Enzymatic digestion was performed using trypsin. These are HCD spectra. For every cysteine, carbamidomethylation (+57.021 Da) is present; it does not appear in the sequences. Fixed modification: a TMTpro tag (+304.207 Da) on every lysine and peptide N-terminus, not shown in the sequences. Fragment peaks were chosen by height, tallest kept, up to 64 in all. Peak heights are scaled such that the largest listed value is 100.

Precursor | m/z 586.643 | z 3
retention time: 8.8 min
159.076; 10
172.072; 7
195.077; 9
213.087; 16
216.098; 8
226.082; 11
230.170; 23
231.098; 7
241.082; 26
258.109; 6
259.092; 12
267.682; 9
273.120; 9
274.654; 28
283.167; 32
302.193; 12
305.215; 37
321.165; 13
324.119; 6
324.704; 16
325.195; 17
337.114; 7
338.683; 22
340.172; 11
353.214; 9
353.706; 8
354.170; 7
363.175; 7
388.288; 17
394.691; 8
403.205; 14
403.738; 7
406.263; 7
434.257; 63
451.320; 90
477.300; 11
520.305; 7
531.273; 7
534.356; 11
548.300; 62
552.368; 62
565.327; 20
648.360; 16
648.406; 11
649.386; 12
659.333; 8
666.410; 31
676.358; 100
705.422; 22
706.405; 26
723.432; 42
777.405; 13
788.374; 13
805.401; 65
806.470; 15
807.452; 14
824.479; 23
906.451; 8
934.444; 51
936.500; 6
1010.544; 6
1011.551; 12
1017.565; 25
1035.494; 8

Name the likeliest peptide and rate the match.
  ENQEETGNTK | 99%

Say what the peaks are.
TG internal (159.08), GN internal (172.07), ET-H2O internal (213.09), NT internal (216.10), ET internal (231.10), EE-H2O internal (241.08), QE internal (258.11), EE internal (259.09), y2-H2O++ (267.68), TGN internal (273.12), whole tag (305.22), y3-H2O++ (324.70), y3-NH3++ (325.20), y4-H2O++ (353.21), y4-NH3++ (353.71), y5-H2O++ (403.74), a1 (406.26), b1 (434.26), y1 (451.32), a2 (520.31), b2-NH3 (531.27), y2-H2O (534.36), b2 (548.30), y2 (552.37), a3 (648.36), y3-H2O (648.41), y3-NH3 (649.39), b3-NH3 (659.33), y3 (666.41), b3 (676.36), y4-H2O (705.42), y4-NH3 (706.41), y4 (723.43), a4 (777.41), b4-NH3 (788.37), b4 (805.40), y5-H2O (806.47), y5-NH3 (807.45), y5 (824.48), a5 (906.45), b5 (934.44), y6-NH3 (936.50), b6 (1035.49)